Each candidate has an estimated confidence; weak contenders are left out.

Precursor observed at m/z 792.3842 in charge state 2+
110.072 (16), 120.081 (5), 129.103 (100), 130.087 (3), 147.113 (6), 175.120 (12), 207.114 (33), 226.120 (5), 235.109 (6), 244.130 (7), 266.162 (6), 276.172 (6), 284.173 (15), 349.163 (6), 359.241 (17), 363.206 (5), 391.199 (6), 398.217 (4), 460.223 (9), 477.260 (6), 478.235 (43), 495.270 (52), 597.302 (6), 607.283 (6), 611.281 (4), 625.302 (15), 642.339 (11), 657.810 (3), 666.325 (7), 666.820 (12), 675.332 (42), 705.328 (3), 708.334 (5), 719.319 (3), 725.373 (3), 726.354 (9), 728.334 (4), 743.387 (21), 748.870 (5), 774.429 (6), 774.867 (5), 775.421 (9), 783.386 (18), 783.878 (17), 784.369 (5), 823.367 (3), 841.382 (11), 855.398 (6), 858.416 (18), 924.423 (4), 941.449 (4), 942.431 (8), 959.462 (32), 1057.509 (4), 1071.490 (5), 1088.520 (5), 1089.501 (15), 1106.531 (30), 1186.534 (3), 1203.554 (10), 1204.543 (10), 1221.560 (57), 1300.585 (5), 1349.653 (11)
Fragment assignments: y1 = 147.11, y2 = 284.17, y3 = 398.22, y4 = 495.27, y5 = 642.34, y6 = 743.39, y7 = 858.42, y8 = 959.46, y9 = 1106.53, y10 = 1221.56, y10(2+) = 611.28, y11 = 1349.65, y11(2+) = 675.33, y12(2+) = 748.87, b2 = 235.11, b3 = 363.21, b4 = 478.24, b5 = 625.30, b6 = 726.35, b7 = 841.38, b8 = 942.43, b9 = 1089.50, b11 = 1300.59, y1-H2O = 129.10, y1-NH3 = 130.09, y2-H2O = 266.16, y4-H2O = 477.26, y6-H2O = 725.37, y8-H2O = 941.45, y9-H2O = 1088.52, y10-H2O = 1203.55, y10-NH3 = 1204.54, y11-H2O(2+) = 666.33, y11-NH3(2+) = 666.82, b4-H2O = 460.22, b6-H2O = 708.33, b7-H2O = 823.37, b8-H2O = 924.42, b9-H2O = 1071.49, a2 = 207.11, a5 = 597.30, KD internal = 244.13, FK internal = 276.17, PNH internal = 349.16, FKD internal = 391.20, Imm-H = 110.07, Imm-F = 120.08
Ranked matches:
1. SFKDFTDTFPNHK, 99%
Modified residues: none
Elemental formula: C73H102N18O22
Error: +7.7 ppm
Explained intensity: 85%
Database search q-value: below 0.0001
Protein: TPR domain protein (DVU_1930, Q72AR2)
Position in protein: 213-225
Taxon: Nitratidesulfovibrio vulgaris
Neutral mass: 1582.754 Da
Order not fixed by the main ion series: none

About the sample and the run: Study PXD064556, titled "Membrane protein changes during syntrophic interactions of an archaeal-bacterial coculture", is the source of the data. Species listed for the study: Nitratidesulfovibrio vulgaris str. Hildenborough and Methanococcus maripaludis S2. Conditions of this sample: material: whole cells; medium: CCMA medium, anaerobic, 37 °C; time: stationary phase. The protein sample was treated with trypsin for digestion. The measurements used Orbitrap Exploris 480 as the mass spectrometer and HCD for fragmentation.